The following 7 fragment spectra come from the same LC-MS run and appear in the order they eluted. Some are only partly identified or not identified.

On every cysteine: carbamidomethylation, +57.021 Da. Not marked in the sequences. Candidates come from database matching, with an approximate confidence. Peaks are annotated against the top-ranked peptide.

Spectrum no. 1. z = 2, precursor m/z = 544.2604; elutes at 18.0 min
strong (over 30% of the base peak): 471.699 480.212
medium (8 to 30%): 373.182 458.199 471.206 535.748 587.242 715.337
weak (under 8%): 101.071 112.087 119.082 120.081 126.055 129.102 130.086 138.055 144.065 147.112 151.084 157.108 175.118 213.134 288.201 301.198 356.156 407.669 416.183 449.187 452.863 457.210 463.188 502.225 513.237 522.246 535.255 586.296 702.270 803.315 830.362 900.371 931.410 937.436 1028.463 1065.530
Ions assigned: no assignments
Peptide: unknown

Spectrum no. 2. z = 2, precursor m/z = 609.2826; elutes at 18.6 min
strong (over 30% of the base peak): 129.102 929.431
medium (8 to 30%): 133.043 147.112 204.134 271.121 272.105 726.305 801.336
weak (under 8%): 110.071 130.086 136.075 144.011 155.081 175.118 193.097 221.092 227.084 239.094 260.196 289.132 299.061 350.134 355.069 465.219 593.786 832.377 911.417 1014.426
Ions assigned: 147.11 -> y1 +K | 204.13 -> y2 +G | 832.38 -> y8 | 929.43 -> y9 +P | 465.22 -> y9++ | 289.13 -> b2 +CK | 1014.43 -> b9 | 129.10 -> y1-H2O | 130.09 -> y1-NH3 | 911.42 -> y9-H2O | 271.12 -> b2-H2O | 272.11 -> b2-NH3 | 133.04 -> a1 | 155.08 -> internal-PG | 193.10 -> internal-GY-CO | 221.09 -> internal-GY | 136.08 -> Imm-Y
Peptide: CKPGYVTADGK with a sodium ion in place of a proton (+21.982 Da) (unlocalised) - 0.40; else anything else - 0.60

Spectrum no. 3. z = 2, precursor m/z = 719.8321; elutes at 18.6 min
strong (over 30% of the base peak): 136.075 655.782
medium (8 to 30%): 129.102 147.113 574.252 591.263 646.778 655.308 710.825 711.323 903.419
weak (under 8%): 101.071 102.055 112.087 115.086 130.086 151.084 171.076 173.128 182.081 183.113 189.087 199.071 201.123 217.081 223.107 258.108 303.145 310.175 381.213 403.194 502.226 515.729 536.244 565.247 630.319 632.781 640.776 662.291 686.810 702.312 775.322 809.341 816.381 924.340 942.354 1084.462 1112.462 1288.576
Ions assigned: no assignments
Peptide: unidentified

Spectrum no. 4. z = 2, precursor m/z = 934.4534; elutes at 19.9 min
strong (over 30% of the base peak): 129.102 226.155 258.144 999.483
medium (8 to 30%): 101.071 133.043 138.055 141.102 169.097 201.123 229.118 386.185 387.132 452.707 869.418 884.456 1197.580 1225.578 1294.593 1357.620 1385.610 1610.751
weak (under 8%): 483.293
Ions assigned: 258.14 -> y3 +PAA | 483.29 -> y5 +PK | 869.42 -> y8 +PEC | 229.12 -> b2 +DL | 884.46 -> b8 | 999.48 -> b9 +D | 1225.58 -> b11 +PE | 1385.61 -> b12 +C | 1610.75 -> b14 +PK | 201.12 -> a2 | 1197.58 -> a11 | 1357.62 -> a12 | 141.10 -> internal-PA-CO | 169.10 -> internal-PA | 226.16 -> internal-PK | 386.19 -> internal-CPK | 387.13 -> internal-PEC | 101.07 -> Imm-Q | 133.04 -> Imm-C(cam)
Peptide: DLQTAQRADPECPKPAA - 0.90
Chemical formula: C77H126N24O28S
Protein match: Complement C3 (C3, A0A9L0RG95)
Organism: Equus caballus

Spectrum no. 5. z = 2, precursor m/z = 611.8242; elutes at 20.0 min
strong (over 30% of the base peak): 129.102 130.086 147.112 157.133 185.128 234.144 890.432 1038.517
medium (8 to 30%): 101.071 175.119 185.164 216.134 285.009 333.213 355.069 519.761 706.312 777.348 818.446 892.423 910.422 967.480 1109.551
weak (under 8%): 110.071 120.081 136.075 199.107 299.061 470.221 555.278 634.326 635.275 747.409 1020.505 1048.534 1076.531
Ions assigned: 147.11 -> y1 +K | 234.14 -> y2 +S | 333.21 -> y3 +V | 470.22 -> y4 +D[+21.9819] | 967.48 -> y9 | 1038.52 -> y10 +A | 519.76 -> y10++ | 1109.55 -> y11 +A | 555.28 -> y11++ | 185.13 -> b2 +LA | 890.43 -> b9 | 1076.53 -> b11 +VS | 129.10 -> y1-H2O | 130.09 -> y1-NH3 | 216.13 -> y2-H2O | 1020.51 -> y10-H2O | 157.13 -> a2 | 1048.53 -> a11 | 101.07 -> Imm-Q
Peptide: LAAGAQQIDVSK, carrying a sodium ion in place of a proton (+21.982 Da) at an undetermined site - 0.90
Protein match: Plasminogen (PLG, P80010)
Organism: Equus caballus

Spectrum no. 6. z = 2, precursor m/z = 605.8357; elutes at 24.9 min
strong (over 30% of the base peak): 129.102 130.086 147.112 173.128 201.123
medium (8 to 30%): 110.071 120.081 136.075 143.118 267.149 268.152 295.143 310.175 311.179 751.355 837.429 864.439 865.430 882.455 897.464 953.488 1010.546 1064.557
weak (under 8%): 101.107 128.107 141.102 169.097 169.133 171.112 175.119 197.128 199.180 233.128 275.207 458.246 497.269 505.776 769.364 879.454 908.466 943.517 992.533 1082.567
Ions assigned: 147.11 -> y1 +K | 275.21 -> y2 +K | 497.27 -> y4 +E[+21.9819]A | 897.46 -> y8 | 1010.55 -> y9 +L | 505.78 -> y9++ | 201.12 -> b2 +SL | 865.43 -> b8 | 1064.56 -> b10 +AK | 129.10 -> y1-H2O | 130.09 -> y1-NH3 | 879.45 -> y8-H2O | 992.53 -> y9-H2O | 173.13 -> a2 | 837.43 -> a8 | 143.12 -> internal-LG-CO | 171.11 -> internal-LG | 101.11 -> Imm-K
Peptide: SLLGTLEEAKK + a sodium ion in place of a proton (+21.982 Da) (site open) - 0.90
Protein match: Clusterin (CLU, Q29482)
Organism: Equus caballus

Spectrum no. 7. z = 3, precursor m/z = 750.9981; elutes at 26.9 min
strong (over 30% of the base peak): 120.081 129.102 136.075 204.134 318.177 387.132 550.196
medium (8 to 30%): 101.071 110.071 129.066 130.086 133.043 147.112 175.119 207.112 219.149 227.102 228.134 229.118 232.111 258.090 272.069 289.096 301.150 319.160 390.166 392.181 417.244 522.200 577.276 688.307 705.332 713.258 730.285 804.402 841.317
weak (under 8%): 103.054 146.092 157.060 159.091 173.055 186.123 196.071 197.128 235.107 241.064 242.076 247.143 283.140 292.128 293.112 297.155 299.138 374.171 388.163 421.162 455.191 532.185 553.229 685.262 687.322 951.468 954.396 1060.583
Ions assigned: 147.11 -> y1 +K | 204.13 -> y2 +G | 318.18 -> y3 +N | 417.24 -> y4 +V | 577.28 -> y5 +C | 705.33 -> y6 +Q | 804.40 -> y7 +V | 951.47 -> y8 +F | 258.09 -> b2 +CP | 387.13 -> b3 +E | 550.20 -> b4 +Y | 713.26 -> b5 +Y | 841.32 -> b6 +Q | 954.40 -> b7 +L | 129.10 -> y1-H2O | 130.09 -> y1-NH3 | 186.12 -> y2-H2O | 301.15 -> y3-NH3 | 688.31 -> y6-NH3 | 532.19 -> b4-H2O | 133.04 -> a1 | 522.20 -> a4 | 685.26 -> a5 | 173.06 -> internal-DG | 207.11 -> internal-SF-CO | 219.15 -> internal-FV-CO | 227.10 -> internal-PE | 228.13 -> internal-VQ | 229.12 -> internal-LD | 235.11 -> internal-SF | 247.14 -> internal-FV | 289.10 -> internal-QC | 292.13 -> internal-YQ | 293.11 -> internal-EY | 388.16 -> internal-VQC | 390.17 -> internal-PEY | 455.19 -> internal-YYQ | 553.23 -> internal-PEYY | 101.07 -> Imm-Q | 120.08 -> Imm-F | 136.08 -> Imm-Y
Peptide: CPEYYQLDGSSFVQCVNGK - 0.75; else anything else - 0.25

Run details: The sample was taken from Equus caballus. Digestion was done with trypsin. The measurements were made on Q Exactive.